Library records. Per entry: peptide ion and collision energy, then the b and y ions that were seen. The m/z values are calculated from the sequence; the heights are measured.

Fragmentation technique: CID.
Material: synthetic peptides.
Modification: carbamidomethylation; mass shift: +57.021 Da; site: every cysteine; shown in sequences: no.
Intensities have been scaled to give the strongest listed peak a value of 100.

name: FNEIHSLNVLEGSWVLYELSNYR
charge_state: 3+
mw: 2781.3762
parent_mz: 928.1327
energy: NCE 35
mz: [1626.791,1615.775,1486.733,1440.712,1429.711,1353.680,1342.679,1304.640,1296.658,1223.108,1167.616,1166.086,1156.600,1140.076,1122.570,1066.028,1057.531,1054.532,1028.031,1001.507,955.463,944.447,919.975,914.467,864.933,863.433,841.420,813.899,808.391,781.384,743.870,728.336,720.859,715.359,677.344,671.843,652.341,648.833,641.304,539.257,504.245,452.225,338.182,321.156]
abundance: [2,1,2,4,1,2,3,22,13,90,58,95,38,5,100,50,68,6,1,35,4,78,3,2,11,49,6,22,2,45,1,2,5,2,2,2,46,2,3,94,5,65,36,2]
assignment: ["b14","y13","y12","b13","y11","b12","y10","b22++","b11","b21++","b10","b20++","y9","y19++","b19++","b18++","y8","b9","y17++","b17++","b8","y7","b16++","y15++","y14++","b15++","b7","b14++","y13++","y6","y12++","b6","b13++","y11++","b12++","y10++","y5","b11++","b5","y4","b4","y3","y2","b5++"]

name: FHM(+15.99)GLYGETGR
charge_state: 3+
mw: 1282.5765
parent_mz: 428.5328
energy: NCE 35
mz: [822.360,765.339,682.315,602.276,526.729,519.252,500.232,489.191,476.205,462.231,411.684,398.203,383.173,341.661,333.188,301.641,285.135,260.130,232.140,175.119]
abundance: [3,24,24,41,17,91,3,3,35,37,15,14,100,63,63,23,2,16,13,1]
assignment: ["b7","b6","y6","b5","b9++","y5","y9++","b4","b8++","y4","b7++","y7++","b6++","y6++","y3","b5++","b2","y5++","y2","y1"]

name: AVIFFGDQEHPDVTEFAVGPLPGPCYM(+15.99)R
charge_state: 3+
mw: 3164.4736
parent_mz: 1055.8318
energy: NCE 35
mz: [1903.886,1832.849,1685.781,1556.738,1498.191,1496.188,1455.690,1422.671,1368.115,1341.139,1333.639,1294.581,1266.070,1262.602,1261.124,1212.597,1184.086,1163.534,1144.542,1135.560,1106.512,1080.006,1079.018,1030.492,1011.477,1009.459,1007.483,1001.981,962.950,952.447,916.928,905.437,896.375,878.441,855.903,843.394,799.323,742.301,740.857,678.815,667.323,631.805,582.270,553.760,485.218,448.691,431.265]
abundance: [5,3,4,2,2,4,4,2,2,3,2,5,3,11,2,4,3,62,2,59,48,3,6,71,5,3,3,80,2,58,8,2,100,4,2,4,3,7,2,2,3,7,23,14,1,15,1]
assignment: ["b17","b16","b15","b14","y26++","b27++","b13","b26++","y24++","b25++","y12","y23++","y22++","y11","b24++","b23++","b22++","y10","b10","b21++","y9","y19++","b20++","b19++","y18++","y8","b9","b18++","y17++","b17++","b16++","y16++","y7","b8","y15++","b15++","y6","y5","y13++","b12++","y12++","y11++","y10++","y9++","y3","y7++","b4"]

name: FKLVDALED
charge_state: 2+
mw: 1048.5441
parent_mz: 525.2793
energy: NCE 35
mz: [916.514,787.471,774.388,674.387,661.304,603.350,562.235,488.323,458.761,451.745,447.209,394.239,389.255,376.171,337.697,276.171,263.087,244.665]
abundance: [39,55,18,19,4,19,32,63,100,2,18,8,3,14,1,11,17,24]
assignment: ["b8","b7","y7","b6","y6","b5","y5","b4","b8++","y8++","y4","b7++","b3","y3","b6++","b2","y2","b4++"]

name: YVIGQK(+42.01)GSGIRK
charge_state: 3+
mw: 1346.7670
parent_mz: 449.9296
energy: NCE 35
mz: [731.409,617.373,592.859,543.325,486.783,433.245,416.298,376.223,366.208,263.139]
abundance: [2,1,4,100,14,2,5,1,5,12]
assignment: ["b6","y6","y11++","y10++","y9++","b4","y3","b3","b6++","b2"]

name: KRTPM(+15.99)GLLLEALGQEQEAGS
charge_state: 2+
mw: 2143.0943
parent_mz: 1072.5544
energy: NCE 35
mz: [1758.858,1653.899,1524.857,1396.798,1344.664,1339.777,1231.580,1226.693,1155.655,1118.496,1026.613,1020.033,1008.507,991.522,989.453,956.004,918.416,913.529,891.483,827.453,805.332,800.445,762.932,748.311,698.903,630.339,491.210]
abundance: [6,19,19,19,6,88,12,38,62,12,44,88,31,100,44,75,31,44,38,19,31,25,6,6,6,6,6]
assignment: ["y17","b15","b14","b13","y13","b12","y12","b11","b10","y11","b9","b19++","y19++","b18++","y10","b17++","y9","b8","b16++","b15++","y8","b7","b14++","y7","b13++","b5","y5"]